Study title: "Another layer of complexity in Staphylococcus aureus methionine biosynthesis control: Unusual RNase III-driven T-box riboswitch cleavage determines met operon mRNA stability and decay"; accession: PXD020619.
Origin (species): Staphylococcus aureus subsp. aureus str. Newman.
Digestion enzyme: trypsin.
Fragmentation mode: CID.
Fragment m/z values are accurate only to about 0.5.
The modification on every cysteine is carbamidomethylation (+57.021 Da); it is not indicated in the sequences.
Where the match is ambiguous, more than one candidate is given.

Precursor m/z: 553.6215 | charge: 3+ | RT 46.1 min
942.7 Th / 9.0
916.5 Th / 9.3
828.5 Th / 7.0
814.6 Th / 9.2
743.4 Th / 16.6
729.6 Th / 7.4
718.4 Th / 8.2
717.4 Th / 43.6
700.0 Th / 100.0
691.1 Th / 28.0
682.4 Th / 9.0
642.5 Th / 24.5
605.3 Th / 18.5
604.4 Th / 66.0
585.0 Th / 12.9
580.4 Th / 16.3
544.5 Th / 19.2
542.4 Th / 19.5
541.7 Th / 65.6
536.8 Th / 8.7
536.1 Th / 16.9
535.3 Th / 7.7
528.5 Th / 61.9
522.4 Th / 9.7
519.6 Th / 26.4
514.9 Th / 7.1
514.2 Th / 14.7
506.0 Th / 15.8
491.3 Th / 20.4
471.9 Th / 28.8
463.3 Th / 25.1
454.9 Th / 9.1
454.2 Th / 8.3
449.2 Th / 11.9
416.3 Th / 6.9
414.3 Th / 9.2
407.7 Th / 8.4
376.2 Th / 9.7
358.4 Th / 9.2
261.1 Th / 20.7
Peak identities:
- y2, 261.1
- y3, 376.2
- y4, 491.3
- y5, 604.4
- y6, 717.4
- y8, 916.5
- y12 2+, 729.6
- b5, 580.4
- b6, 743.4
- b7, 814.6
- b7 2+, 407.7
- b8 2+, 471.9
- b9 2+, 528.5
- b10 2+, 585.0
- b11 2+, 642.5
- b12 2+, 700.0
- y7-NH3, 828.5
- y7-H2O 2+, 414.3
- b4-H2O, 449.2
- b12-H2O 2+, 691.1
- y5 M+1, 605.3
- y6 M+1, 718.4
Sequences that fit:
1. SNKHIYAQIIDDNK (prob. 99%)
Modifications: none
Matched intensity: 65%
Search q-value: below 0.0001
Protein: Large ribosomal subunit protein uL18 (rplR, A6QJ76)
Location: 36-49
Protein's organism: Staphylococcus aureus
Neutral mass: 1657.843 Da